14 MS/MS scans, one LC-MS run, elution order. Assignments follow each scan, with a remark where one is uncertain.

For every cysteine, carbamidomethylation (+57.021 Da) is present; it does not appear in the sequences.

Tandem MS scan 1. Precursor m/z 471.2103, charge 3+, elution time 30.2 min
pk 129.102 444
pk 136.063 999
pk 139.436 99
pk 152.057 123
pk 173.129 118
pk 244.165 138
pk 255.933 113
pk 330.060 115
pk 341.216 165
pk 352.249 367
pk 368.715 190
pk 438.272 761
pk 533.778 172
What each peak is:
244.17 y2 +PK
341.22 y3 +P
438.27 y4 +P
129.10 y1-H2O
173.13 a2
Call: LSM(ox)EDSKS(ph)PPPK, 65% / LS(ph)M(ox)EDSKSPPPK, 10% / LSM(ox)EDS(ph)KSPPPK, 10%

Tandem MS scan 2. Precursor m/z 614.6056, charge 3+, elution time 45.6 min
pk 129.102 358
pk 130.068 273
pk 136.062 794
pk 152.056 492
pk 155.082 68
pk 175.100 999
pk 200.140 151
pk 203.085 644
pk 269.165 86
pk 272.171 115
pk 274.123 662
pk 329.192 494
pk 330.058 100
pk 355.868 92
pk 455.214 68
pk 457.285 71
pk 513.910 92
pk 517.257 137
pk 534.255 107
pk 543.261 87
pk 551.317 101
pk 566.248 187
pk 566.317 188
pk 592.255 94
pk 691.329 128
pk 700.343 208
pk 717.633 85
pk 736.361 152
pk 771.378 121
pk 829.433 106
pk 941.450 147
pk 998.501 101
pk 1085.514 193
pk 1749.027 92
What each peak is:
329.19 y3 +PGR
457.29 y4 +K
592.26 y11^2
203.09 b2 +MA
274.12 b3 +A
941.45 y9-H3PO4
998.50 y10-H3PO4
1085.51 y11-H3PO4
543.26 y11-H3PO4^2
700.34 y15-H3PO4^2
771.38 y17-H3PO4^2
Call: MAAAGGTVSGPSS(ph)ACKPGR, 45% / MAAAGGTVSGPS(ph)SACKPGR, 35% / MAAAGGTVS(ph)GPSSACKPGR, 10%

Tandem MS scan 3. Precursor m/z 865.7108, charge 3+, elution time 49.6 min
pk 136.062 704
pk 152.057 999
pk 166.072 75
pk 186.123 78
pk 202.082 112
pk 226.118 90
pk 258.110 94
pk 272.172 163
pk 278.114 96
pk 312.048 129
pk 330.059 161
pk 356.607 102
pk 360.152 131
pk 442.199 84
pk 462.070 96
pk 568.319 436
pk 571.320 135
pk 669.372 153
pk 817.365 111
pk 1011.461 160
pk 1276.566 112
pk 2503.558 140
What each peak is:
272.17 y2 +PR
568.32 y5 +PQA
669.37 y6 +T
360.15 b4
442.20 b5-NH3
Call: SASNVPS(ph)GKSTDEEEEAQTPQAPR, 25% / SASNVPSGKS(ph)TDEEEEAQTPQAPR, 20% / SASNVPSGKST(ph)DEEEEAQTPQAPR, 10%

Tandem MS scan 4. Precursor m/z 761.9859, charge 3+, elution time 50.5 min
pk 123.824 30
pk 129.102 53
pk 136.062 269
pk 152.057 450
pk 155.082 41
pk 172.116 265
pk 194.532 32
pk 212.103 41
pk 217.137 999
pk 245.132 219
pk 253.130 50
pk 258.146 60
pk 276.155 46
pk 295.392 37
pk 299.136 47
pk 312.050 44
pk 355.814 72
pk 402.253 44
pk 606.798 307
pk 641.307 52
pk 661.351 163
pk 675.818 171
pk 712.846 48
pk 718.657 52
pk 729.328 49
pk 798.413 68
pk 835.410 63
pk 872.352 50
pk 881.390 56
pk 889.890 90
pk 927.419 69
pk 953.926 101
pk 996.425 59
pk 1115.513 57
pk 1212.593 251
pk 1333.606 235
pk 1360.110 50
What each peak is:
276.16 y2 +EK
661.35 y6
798.41 y7 +H
1115.51 y10 +STE
1212.59 y11 +P
606.80 y11^2
245.13 b2 +ML
129.10 y1-H2O
258.15 y2-H2O
641.31 y12-H3PO4^2
217.14 a2
729.33 precursor-H3PO4^3
Call: MLENTDNSS(ph)PSTEHSQGLEK, 85%

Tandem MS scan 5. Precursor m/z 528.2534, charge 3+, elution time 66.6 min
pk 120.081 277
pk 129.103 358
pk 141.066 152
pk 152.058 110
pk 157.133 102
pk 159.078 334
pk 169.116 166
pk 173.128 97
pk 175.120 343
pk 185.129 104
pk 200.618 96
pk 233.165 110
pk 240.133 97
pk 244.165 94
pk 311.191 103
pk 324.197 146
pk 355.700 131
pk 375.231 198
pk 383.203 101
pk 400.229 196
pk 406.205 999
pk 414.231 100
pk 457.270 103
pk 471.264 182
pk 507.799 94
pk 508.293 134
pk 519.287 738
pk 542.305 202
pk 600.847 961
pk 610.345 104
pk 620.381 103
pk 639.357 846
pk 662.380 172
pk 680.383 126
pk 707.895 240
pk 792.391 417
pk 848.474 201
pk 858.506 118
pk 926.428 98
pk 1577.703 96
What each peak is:
175.12 y1 +R
406.21 y4 +GSS
519.29 y5 +L
792.39 y8 +DSA
185.13 b2 +LA
414.23 b4 +QT
157.13 a2
Call: LAQTT(ph)PVDSALGSSR, 85% / LAQT(ph)TPVDSALGSSR, 5%

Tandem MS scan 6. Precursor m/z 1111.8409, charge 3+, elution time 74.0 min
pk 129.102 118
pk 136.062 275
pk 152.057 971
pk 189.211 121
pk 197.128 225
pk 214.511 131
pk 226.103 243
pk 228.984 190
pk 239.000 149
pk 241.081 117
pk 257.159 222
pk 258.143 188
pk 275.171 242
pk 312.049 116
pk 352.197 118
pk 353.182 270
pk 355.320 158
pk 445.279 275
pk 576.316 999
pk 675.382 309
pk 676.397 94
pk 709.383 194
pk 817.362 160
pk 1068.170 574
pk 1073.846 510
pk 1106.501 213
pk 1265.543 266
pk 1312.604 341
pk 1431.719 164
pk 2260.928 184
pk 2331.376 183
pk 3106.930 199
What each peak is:
275.17 y2 +QK
445.28 y4 +GI
576.32 y5 +M
675.38 y6 +V
1431.72 y13
129.10 y1-H2O
257.16 y2-H2O
258.14 y2-NH3
352.20 b3-H2O
353.18 b3-NH3
709.38 b6-NH3
Call: QLQDKLNES(ph)DEQHQENEGTNQLVMGIQK, 45% / QLQDKLNESDEQHQENEGT(ph)NQLVMGIQK, 15%

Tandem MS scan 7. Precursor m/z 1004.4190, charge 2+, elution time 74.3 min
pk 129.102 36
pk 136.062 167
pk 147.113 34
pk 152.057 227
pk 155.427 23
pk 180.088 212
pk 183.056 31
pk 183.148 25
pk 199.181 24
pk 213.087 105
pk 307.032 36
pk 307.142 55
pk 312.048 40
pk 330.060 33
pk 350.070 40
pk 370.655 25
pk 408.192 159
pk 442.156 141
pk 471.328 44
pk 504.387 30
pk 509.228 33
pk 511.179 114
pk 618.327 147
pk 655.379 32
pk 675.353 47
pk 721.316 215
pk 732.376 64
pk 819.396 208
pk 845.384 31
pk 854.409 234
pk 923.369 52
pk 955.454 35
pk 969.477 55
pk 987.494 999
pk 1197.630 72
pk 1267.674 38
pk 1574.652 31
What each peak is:
147.11 y1 +K
307.14 y2 +C
408.19 y3 +T
618.33 y5 +PL
675.35 y6 +G
732.38 y7 +G
819.40 y8 +S
987.49 y10 +PA
1197.63 y12 +PL
129.10 y1-H2O
969.48 y10-H2O
854.41 y18-H3PO4^2
511.18 b6-H2O
923.37 b10-H3PO4
213.09 int. DP
442.16 int. PDGGD
Call: SDPDGGDS(ph)PLPASGGPLTCK, 98%

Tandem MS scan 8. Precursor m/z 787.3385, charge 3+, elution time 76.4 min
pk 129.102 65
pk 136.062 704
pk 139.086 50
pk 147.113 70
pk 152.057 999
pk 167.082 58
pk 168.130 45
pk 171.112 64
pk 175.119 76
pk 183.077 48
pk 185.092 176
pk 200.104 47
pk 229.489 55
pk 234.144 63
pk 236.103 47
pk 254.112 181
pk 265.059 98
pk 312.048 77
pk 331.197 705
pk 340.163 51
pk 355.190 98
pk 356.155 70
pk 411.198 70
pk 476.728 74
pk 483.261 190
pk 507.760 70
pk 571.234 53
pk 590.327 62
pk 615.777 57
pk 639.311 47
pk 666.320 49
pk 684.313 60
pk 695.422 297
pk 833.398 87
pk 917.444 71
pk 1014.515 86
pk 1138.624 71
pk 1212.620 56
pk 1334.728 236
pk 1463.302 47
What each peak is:
147.11 y1 +K
234.14 y2 +S
331.20 y3 +P
917.44 y9
1014.52 y10 +P
507.76 y10^2
1212.62 y12 +PT
265.06 b2 +S(ph)P
129.10 y1-H2O
167.08 b2-H3PO4
254.11 b3-H3PO4
571.23 int. PSEDAA
Call: S(ph)PSTTYLHT(ph)PTPSEDAAIPSK, 25% / SPS(ph)TTYLHT(ph)PTPSEDAAIPSK, 10% / S(ph)PSTTY(ph)LHTPTPSEDAAIPSK, 10% / SPSTTY(ph)LHT(ph)PTPSEDAAIPSK, 5%

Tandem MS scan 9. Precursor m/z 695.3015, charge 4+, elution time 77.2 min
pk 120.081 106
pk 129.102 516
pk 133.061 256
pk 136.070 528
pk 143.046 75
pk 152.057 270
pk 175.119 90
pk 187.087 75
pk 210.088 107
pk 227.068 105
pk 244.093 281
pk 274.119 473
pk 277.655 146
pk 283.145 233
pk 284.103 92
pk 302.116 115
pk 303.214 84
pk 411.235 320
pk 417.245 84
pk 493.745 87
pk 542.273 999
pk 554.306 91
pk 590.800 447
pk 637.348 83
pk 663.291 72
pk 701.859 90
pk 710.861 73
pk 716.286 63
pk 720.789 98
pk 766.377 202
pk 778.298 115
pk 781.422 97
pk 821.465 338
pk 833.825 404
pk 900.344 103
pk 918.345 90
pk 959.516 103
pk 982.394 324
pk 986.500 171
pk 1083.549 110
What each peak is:
175.12 y1 +R
417.25 y3 +LE
554.31 y4 +H
277.66 y4^2
821.47 y7 +PGI
411.24 y7^2
244.09 b2 +DQ
710.86 y13-H3PO4^2
227.07 b2-NH3
120.08 Imm-F
Call: DQPPFGDSDDSVEADKSS(ph)PGIHLER, 55% / DQPPFGDSDDSVEADKS(ph)SPGIHLER, 25%

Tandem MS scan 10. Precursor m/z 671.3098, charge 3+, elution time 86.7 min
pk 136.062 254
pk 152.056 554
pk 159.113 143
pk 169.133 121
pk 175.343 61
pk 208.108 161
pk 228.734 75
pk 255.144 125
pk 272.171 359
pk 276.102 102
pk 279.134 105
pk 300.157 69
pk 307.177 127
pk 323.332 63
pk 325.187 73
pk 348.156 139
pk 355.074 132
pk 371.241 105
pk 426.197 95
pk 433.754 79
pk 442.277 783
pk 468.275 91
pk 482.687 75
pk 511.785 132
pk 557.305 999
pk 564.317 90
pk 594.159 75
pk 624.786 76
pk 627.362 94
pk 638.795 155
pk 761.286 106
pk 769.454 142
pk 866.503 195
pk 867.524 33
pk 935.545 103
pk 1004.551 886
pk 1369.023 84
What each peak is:
272.17 y2 +PR
371.24 y3 +V
442.28 y4 +A
557.31 y5 +D
769.45 y7 +VL
866.50 y8 +P
433.75 y8^2
276.10 b3 +AGM(ox)
255.14 y2-NH3
935.55 y9-H3PO4
468.28 y9-H3PO4^2
511.79 y10-H3PO4^2
761.29 b8-H2O
300.16 int. LDA
Call: AGM(ox)SSNQSISS(ph)PVLDAVPR, 90% / AGM(ox)SSNQSIS(ph)SPVLDAVPR, 5%

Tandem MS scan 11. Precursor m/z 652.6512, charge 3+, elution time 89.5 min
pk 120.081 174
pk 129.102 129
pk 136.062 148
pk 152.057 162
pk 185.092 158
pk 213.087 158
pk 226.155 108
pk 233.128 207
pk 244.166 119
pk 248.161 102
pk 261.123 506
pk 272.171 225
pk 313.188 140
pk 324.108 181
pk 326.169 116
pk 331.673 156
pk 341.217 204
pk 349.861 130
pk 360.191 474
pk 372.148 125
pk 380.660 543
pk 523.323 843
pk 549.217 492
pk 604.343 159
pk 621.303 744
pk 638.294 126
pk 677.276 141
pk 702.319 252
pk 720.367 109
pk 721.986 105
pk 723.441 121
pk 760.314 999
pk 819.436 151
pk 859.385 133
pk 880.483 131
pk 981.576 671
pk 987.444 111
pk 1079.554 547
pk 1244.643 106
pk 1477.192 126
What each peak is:
244.17 y2 +PK
621.30 y5 +PLS(ph)
720.37 y6 +V
819.44 y7 +V
1079.55 y9 +PY
324.11 b2 +RS(ph)
549.22 b4 +PQ
677.28 b5 +Q
129.10 y1-H2O
226.16 y2-H2O
313.19 y3-H3PO4
523.32 y5-H3PO4
981.58 y9-H3PO4
760.31 b6-H2O
380.66 b6-H2O^2
859.39 b7-H2O
233.13 int. PY-CO
261.12 int. PY
360.19 int. VPY
Call: RS(ph)PQQTVPYVVPLS(ph)PK, 99%

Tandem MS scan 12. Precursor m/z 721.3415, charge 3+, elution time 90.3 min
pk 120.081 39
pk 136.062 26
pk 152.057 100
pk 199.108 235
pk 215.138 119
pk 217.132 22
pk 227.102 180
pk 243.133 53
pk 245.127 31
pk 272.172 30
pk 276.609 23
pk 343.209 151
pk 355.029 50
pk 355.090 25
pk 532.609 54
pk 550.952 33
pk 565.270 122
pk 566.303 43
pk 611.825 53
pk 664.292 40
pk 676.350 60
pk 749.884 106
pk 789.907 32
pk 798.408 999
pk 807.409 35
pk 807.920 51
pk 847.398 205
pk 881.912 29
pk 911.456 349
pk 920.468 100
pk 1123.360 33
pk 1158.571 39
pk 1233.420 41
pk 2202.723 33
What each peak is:
343.21 y3 +PAR
664.29 y6 +PGS(ph)
847.40 y14^2
243.13 b2 +IE
749.88 b12^2
798.41 b13^2 +P
566.30 y6-H3PO4
611.83 y11-H3PO4^2
676.35 y12-H3PO4^2
911.46 y16-H3PO4^2
215.14 a2
199.11 int. EP-CO
227.10 int. EP
120.08 Imm-F
Call: IEPEPFENCLLRPGS(ph)PAR, 90%

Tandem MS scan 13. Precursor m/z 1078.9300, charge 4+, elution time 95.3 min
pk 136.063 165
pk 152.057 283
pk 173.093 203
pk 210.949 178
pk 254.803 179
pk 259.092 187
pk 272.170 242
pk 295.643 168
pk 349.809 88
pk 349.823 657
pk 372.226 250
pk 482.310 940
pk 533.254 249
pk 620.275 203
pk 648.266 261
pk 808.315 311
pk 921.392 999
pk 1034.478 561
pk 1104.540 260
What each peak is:
272.17 y2 +PR
533.25 y4 +TC
648.27 y5 +D
808.32 y6 +C
921.39 y7 +L
1034.48 y8 +I
259.09 int. EE
Call: GEEEVT(ph)AVDGYETDHQDYCEVCQQGGEIILCDTCPR, 25% / GEEEVTAVDGYET(ph)DHQDYCEVCQQGGEIILCDTCPR, 20% / GEEEVTAVDGY(ph)ETDHQDYCEVCQQGGEIILCDTCPR, 5% / GEEEVTAVDGYETDHQDY(ph)CEVCQQGGEIILCDTCPR, 5%

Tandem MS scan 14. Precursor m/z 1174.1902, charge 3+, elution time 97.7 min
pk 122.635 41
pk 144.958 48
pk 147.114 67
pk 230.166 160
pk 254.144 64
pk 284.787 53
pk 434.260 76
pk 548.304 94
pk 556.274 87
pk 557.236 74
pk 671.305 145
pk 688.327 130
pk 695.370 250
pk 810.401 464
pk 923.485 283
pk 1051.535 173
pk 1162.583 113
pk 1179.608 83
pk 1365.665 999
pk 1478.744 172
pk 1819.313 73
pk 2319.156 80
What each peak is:
147.11 y1 +K
434.26 y4 +STV
548.30 y5 +N
695.37 y6 +F
810.40 y7 +D
923.49 y8 +L
1051.54 y9 +Q
1179.61 y10 +Q
1365.67 y12 +GE
1478.74 y13 +I
688.33 b7
1162.58 y10-NH3
557.24 b6-H2O
671.31 b7-NH3
Call: SNSTGQINFS(ph)PGDNQAQSEIGEQQLDFNSTVK, 75% / SNSTGQINFSPGDNQAQS(ph)EIGEQQLDFNSTVK, 10%

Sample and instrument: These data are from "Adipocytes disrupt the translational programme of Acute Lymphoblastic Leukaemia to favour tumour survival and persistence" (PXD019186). Sample organism: Homo sapiens. Experimental condition: strain: Nalm-6; material: leukaemia cells isolated from co-culture; health: acute lymphoblastic leukaemia; medium: RPMI 1640 with 10% FBS; extract: phosphopeptides (TiO2 enrichment). Digestion was done with trypsin. MS/MS acquired on Q Exactive.